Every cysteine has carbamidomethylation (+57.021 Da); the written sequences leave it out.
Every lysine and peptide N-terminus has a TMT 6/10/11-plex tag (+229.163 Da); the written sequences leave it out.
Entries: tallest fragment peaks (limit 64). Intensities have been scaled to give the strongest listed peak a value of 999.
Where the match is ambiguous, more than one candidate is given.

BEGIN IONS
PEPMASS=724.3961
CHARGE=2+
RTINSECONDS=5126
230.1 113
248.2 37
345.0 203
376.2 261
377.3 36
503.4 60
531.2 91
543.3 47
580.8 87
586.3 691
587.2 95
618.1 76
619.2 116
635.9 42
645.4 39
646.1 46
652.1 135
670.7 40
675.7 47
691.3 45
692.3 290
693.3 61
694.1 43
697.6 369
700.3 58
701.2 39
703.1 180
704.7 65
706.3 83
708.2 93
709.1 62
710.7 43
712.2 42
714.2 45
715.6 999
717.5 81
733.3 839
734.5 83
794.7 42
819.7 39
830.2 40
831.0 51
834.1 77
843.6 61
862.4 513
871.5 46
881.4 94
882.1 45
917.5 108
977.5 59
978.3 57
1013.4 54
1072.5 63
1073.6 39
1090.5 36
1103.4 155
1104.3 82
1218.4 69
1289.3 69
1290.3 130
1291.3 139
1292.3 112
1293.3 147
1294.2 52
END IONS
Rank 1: DWSDEPIK - weak; DWSDEPLK - weak
Measured neutral mass: 1446.778 Da
Fragment assignments (top candidate): 345.0: b1, 376.2: y1, 377.3: y1 isotope, 503.4: a2, 531.2: b2, 586.3: y3, 587.2: y3 isotope, 618.1: b3, 733.3: b4, 734.5: b4 isotope, 862.4: b5, 917.5: y6, 1072.5: b7, 1073.6: b7 isotope, 1103.4: y7, 1104.3: y7 isotope

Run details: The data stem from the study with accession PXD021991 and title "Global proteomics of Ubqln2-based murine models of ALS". The study's record names Homo sapiens and Mus musculus. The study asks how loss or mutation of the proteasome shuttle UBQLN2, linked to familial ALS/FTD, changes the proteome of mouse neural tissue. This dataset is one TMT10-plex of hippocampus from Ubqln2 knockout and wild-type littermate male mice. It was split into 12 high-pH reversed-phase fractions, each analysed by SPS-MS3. Experimental condition: material: hippocampus; tmt channels: Ubqln2 knockout and wild type littermates mixed; method: TMT10-plex SPS-MS3, Orbitrap Fusion; fraction: 12. Protein digestion was performed with trypsin. Fragmentation: CID. The fragment scans are low resolution (about ±0.5 m/z).